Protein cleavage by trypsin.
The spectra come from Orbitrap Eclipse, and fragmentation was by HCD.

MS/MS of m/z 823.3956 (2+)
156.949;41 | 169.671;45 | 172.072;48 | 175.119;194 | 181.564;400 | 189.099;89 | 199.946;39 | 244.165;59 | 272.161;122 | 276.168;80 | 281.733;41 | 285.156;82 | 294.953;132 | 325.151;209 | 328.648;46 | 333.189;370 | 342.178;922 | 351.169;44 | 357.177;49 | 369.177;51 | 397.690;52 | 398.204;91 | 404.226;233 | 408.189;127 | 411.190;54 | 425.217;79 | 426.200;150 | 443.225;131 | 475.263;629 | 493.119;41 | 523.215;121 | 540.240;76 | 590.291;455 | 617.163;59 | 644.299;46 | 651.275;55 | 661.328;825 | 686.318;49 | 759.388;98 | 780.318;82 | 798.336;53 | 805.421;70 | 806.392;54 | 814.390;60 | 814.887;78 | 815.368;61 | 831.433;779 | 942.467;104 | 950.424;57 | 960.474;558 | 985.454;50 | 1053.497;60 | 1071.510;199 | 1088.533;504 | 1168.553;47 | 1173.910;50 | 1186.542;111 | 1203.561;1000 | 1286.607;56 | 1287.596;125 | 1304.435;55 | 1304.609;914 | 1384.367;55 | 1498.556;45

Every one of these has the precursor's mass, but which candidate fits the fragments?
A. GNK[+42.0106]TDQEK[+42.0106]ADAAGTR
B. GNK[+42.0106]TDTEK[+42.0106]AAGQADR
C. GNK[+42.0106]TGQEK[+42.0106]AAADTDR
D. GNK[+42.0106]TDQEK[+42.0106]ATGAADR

Candidate A. b and y ions with a match: 17 for A, 7 for B, 6 for C and 14 for D.

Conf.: 90%
Ion assignments: y1 at 175.119 | y2 at 276.168 | y3 at 333.189 | y4 at 404.226 | y5 at 475.263 | y6 at 590.291 | y7 at 661.328 | y8 at 831.433 | y9 at 960.474 | y10 at 1088.533 | y11 at 1203.561 | y12 at 1304.609 | b2 at 172.072 | b3 at 342.178 | b4 at 443.225 | b6 at 686.318 | b8 at 985.454 | y7-NH3 at 644.299 | y9-H2O at 942.467 | y10-NH3 at 1071.510 | y11-NH3 at 1186.542 | y12-H2O at 1286.607 | b3-NH3 at 325.151 | b4-H2O at 425.217 | b4-NH3 at 426.200 | b5-H2O at 540.240 | p-H2O^2 at 814.390 | p-NH3^2 at 814.887 | internal K[+42.0106]T-CO at 244.165 | internal K[+42.0106]T at 272.161 | internal NK[+42.0106] at 285.156 | internal K[+42.0106]AD at 357.177